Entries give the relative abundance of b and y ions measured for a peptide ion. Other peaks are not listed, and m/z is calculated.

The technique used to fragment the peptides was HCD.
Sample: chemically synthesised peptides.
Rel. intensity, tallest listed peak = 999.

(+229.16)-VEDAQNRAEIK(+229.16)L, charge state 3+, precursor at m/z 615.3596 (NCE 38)
'132.102': 10 [y(1)]
'329.239': 190 [b(1)]
'458.281': 170 [b(2)]
'479.816': 40 [y(6)(2+)]
'489.360': 320 [y(2)]
'521.778': 150 [b(7)(2+)]
'536.837': 30 [y(7)(2+)]
'557.296': 30 [b(8)(2+)]
'573.308': 999 [b(3)]
'600.867': 20 [y(8)(2+)]
'602.444': 280 [y(3)]
'621.817': 140 [b(9)(2+)]
'636.385': 879 [y(9)(2+)]
'644.345': 230 [b(4)]
'678.359': 30 [b(10)(2+)]
'693.899': 100 [y(10)(2+)]
'731.486': 160 [y(4)]
'758.420': 110 [y(11)(2+)]
'772.404': 150 [b(5)]
'802.524': 220 [y(5)]
'886.447': 50 [b(6)]
'1515.833': 20 [y(11)]

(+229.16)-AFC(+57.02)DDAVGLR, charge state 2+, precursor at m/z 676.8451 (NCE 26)
'175.119': 220 [y(1)]
'301.207': 190 [b(1)]
'345.224': 60 [y(3)]
'444.293': 20 [y(4)]
'448.276': 80 [b(2)]
'515.330': 999 [y(5)]
'608.306': 40 [b(3)]
'630.357': 529 [y(6)]
'723.333': 519 [b(4)]
'838.360': 859 [b(5)]
'905.415': 80 [y(8)]
'909.397': 110 [b(6)]
'1008.466': 150 [b(7)]
'1052.483': 190 [y(9)]
'1065.487': 100 [b(8)]
'1178.571': 150 [b(9)]

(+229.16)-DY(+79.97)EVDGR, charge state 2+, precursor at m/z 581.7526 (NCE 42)
'175.119': 310 [y(1)]
'232.140': 999 [y(2)]
'345.197': 140 [b(1)]
'347.167': 240 [y(3)]
'446.236': 60 [y(4)]
'588.227': 90 [b(2)]
'717.269': 230 [b(3)]
'816.338': 70 [b(4)]
'818.308': 50 [y(6)]
'931.365': 110 [b(5)]
'988.386': 20 [b(6)]

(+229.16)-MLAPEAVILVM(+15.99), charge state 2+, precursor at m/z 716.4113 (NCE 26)
'166.053': 307 [y(1)]
'265.122': 436 [y(2)]
'378.206': 231 [y(3)]
'474.295': 13 [b(2)]
'491.290': 90 [y(4)]
'545.332': 128 [b(3)]
'771.427': 64 [b(5)]
'842.464': 423 [b(6)]
'941.533': 999 [b(7)]
'1054.617': 781 [b(8)]
'1167.701': 551 [b(9)]
'1266.769': 90 [b(10)]

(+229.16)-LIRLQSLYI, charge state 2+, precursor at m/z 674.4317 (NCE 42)
'132.102': 191 [y(1)]
'295.165': 676 [y(2)]
'343.254': 617 [b(1)]
'363.265': 103 [b(4)(2+)]
'427.295': 323 [b(5)(2+)]
'456.338': 470 [b(2)]
'470.811': 999 [b(6)(2+)]
'527.353': 558 [b(7)(2+)]
'608.884': 264 [b(8)(2+)]
'725.523': 206 [b(4)]
'853.582': 118 [b(5)]
'892.525': 132 [y(7)]
'940.614': 367 [b(6)]
'1005.609': 235 [y(8)]
'1053.698': 206 [b(7)]

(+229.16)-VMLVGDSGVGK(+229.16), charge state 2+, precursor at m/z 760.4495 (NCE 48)
'329.239': 999 [b(1)]
'376.276': 120 [y(1)]
'433.297': 250 [y(2)]
'460.279': 739 [b(2)]
'532.366': 40 [y(3)]
'573.363': 230 [b(3)]
'589.387': 50 [y(4)]
'672.432': 50 [b(4)]
'676.419': 80 [y(5)]
'729.453': 10 [b(5)]
'791.446': 10 [y(6)]
'844.480': 50 [b(6)]
'848.468': 40 [y(7)]
'931.512': 10 [b(7)]
'947.536': 20 [y(8)]
'988.534': 10 [b(8)]

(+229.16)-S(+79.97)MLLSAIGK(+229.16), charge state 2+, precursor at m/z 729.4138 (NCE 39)
'376.276': 390 [y(1)]
'397.169': 310 [b(1)]
'433.297': 999 [y(2)]
'528.209': 50 [b(2)]
'546.381': 430 [y(3)]
'617.418': 300 [y(4)]
'641.293': 210 [b(3)]
'704.450': 609 [y(5)]
'754.377': 70 [b(4)]
'817.534': 290 [y(6)]
'930.619': 120 [y(7)]
'1061.659': 80 [y(8)]

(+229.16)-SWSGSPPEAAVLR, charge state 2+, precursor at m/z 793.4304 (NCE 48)
'175.119': 999 [y(1)]
'288.203': 120 [y(2)]
'317.202': 789 [b(1)]
'387.271': 40 [y(3)]
'503.282': 270 [b(2)]
'529.346': 140 [y(5)]
'590.314': 360 [b(3)]
'647.335': 410 [b(4)]
'658.388': 50 [y(6)]
'734.367': 549 [b(5)]
'755.441': 30 [y(7)]
'852.494': 50 [y(8)]
'1057.515': 30 [b(8)]

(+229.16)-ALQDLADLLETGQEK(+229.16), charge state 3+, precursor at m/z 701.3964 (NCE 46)
'301.207': 190 [b(1)]
'376.276': 310 [y(1)]
'414.291': 210 [b(2)]
'505.318': 180 [y(2)]
'542.350': 160 [b(3)]
'633.377': 60 [y(3)]
'657.377': 999 [b(4)]
'690.398': 150 [y(4)]
'770.461': 160 [b(5)]
'791.446': 100 [y(5)]
'841.498': 60 [b(6)]
'920.489': 50 [y(6)]
'956.525': 609 [b(7)]
'1033.573': 10 [y(7)]
'1069.609': 40 [b(8)]